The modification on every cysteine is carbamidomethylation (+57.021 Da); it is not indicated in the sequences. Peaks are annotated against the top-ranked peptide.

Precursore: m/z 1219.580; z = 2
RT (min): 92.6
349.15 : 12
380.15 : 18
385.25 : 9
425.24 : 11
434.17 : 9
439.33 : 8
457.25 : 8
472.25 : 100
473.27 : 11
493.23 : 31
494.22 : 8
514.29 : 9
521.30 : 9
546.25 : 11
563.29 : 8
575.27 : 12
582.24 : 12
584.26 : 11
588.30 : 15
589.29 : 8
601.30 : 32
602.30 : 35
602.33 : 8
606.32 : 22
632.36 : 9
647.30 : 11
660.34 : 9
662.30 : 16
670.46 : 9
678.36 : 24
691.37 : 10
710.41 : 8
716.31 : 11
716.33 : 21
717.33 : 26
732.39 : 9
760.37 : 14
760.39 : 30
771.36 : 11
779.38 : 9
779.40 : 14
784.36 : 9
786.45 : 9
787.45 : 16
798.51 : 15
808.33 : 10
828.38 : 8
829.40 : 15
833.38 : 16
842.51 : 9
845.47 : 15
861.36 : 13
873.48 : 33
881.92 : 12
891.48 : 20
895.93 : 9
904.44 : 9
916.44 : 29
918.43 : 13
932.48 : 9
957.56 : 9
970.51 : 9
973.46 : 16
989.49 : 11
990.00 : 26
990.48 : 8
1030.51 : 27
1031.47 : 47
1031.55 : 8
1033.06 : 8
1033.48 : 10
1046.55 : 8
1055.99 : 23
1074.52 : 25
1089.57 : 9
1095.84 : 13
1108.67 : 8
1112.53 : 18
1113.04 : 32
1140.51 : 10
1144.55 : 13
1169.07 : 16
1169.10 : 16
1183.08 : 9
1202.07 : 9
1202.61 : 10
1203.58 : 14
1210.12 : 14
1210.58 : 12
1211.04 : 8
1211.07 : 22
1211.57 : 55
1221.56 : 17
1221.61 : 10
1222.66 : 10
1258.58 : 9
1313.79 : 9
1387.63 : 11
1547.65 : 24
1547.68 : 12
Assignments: y4+ = 472.25 | y5+ = 601.30 | y6+ = 716.33 | y7+ = 829.40 | y8+ = 916.44 | y9+ = 1031.47 | y10+ = 1144.55 | y11+ = 1258.58 | y12+ = 1387.63 | y13+ = 1547.65 | y17++ = 973.46 | b3+ = 380.15 | b4+ = 493.23 | b5+ = 606.32 | b8+ = 891.48 | y5-NH3+ = 584.26 | b5-H2O+ = 588.30 | b7-H2O+ = 760.39 | b8-H2O+ = 873.48 | precursor-H2O++ = 1210.58 | precursor-NH3++ = 1211.07 | precursor-NH3++ iso1 = 1211.57
Candidate sequences: {"YESIIATLCENLDSLDEPEAR": "99%"}
Mods: only the fixed ones; Formula: C103H164N26O40S

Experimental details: The analysed material came from Adineta vaga. Experimental condition: material: whole animal soluble protein extract. Peptides were generated by digestion with trypsin. Which instrument? timsTOF Pro.